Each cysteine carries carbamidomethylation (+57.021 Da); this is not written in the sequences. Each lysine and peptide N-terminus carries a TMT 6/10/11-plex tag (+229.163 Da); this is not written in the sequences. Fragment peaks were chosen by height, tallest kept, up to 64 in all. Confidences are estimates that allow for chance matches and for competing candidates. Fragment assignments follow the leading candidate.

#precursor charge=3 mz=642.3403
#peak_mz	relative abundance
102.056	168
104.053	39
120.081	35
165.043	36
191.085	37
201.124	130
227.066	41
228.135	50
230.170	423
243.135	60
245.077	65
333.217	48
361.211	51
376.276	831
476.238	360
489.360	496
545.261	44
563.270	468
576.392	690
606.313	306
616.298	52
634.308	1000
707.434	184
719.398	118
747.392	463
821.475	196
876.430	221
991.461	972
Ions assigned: 102.056 (Imm-E), 104.053 (Imm-M), 201.124 (int SL), 227.066 (int ED-H2O), 228.135 (int LN), 230.170 (intact tag), 243.135 (int LE), 245.077 (int ED), 333.217 (a1), 361.211 (b1), 376.276 (y1), 476.238 (b2), 489.360 (y2), 545.261 (b3-H2O), 563.270 (b3), 576.392 (y3), 606.313 (a4), 616.298 (b4-H2O), 634.308 (b4), 707.434 (y4), 719.398 (a5), 747.392 (b5), 821.475 (y5), 876.430 (b6), 991.461 (b7)
Candidates:
- MDSALEDLNMSLK: 99%
Mods: only the fixed ones; Mass error: -3.1 ppm; Explained intensity: 99%; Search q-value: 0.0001; Protein match: glutathione transferase (gstt1a, E7EZ94); Residues: 133-145; Taxon: Danio rerio; Precursor neutral mass: 1923.999 Da; Order taken from the database: none

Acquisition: Sample: Danio rerio. Cleavage enzyme: trypsin. Spectra were acquired on Q Exactive.